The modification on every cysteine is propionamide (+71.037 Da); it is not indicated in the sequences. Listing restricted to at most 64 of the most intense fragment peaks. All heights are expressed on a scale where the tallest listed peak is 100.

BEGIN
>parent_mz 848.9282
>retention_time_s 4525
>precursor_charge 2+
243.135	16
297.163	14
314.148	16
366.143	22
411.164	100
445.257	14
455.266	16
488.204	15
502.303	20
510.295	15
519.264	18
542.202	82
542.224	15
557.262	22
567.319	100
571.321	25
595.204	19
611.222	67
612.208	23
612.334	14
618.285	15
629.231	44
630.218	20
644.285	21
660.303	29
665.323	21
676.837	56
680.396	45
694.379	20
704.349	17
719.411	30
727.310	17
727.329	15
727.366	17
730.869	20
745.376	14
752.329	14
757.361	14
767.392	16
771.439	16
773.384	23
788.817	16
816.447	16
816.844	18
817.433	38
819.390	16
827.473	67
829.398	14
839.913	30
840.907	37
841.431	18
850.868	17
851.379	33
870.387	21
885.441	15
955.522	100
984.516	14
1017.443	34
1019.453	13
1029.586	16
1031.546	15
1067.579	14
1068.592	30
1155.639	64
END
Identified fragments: b5 = 411.164 | internal IQFL = 502.303 | y4 = 510.295 | b6 = 542.202 | y5 = 567.319 | b7-H2O = 611.222 | b7-NH3 = 612.208 | b7 = 629.231 | y6 = 680.396 | y7 = 827.473 | parent-H2O++ = 839.913 | b9 = 870.387 | y8 = 955.522 | b10 = 1017.443 | y9 = 1068.592 | y10 = 1155.639
Shortlist: {"[Glu->pyro-Glu]-EAGGNMSIQFLGTVYK": 0.75}
Neutral mass: 1695.842 Da

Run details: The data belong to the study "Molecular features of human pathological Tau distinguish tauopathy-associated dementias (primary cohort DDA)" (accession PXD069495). Source organism: Homo sapiens. The sample: material: cerebral cortex; clinical group: chronic traumatic encephalopathy; extract: sarkosyl-insoluble fraction. Protein cleavage by trypsin. Which instrument? timsTOF Pro.